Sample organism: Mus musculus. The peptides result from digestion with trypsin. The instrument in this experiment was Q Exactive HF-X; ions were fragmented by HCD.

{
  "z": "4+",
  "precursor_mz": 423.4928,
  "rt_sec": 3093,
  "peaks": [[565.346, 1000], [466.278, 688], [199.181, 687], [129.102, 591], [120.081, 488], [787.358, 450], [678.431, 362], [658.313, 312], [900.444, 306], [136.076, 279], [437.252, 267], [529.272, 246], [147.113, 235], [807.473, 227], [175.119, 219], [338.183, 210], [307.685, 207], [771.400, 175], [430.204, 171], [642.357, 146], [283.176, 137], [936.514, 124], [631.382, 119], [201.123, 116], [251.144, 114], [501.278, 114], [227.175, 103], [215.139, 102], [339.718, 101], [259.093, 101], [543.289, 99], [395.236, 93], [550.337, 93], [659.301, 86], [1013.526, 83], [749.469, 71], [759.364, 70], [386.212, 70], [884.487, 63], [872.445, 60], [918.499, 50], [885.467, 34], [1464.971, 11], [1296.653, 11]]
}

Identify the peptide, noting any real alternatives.
LIGRDTVEEIVYRK - 99%

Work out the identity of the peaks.
565.35,y4+
466.28,y3+
199.18,a2+
129.10,y1-H2O+
678.43,y5+
136.08,immonium Y
147.11,y1+
807.47,y6+
430.20,internal GRDT
283.18,y4++
936.51,y7+
201.12,internal TV
227.18,b2+
339.72,y5++
259.09,internal EE
395.24,y6-H2O++
1013.53,b9+
884.49,b8+
918.50,y7-H2O+

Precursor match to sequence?
Calculated m/z: 423.4926; error: +0.4 ppm.

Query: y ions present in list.
y1, y3, y4, y5, y6 and y7.

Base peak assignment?
The peak at m/z 565.346 is the ion y4+, which here means the last 4 residues (VYRK), charge 1+.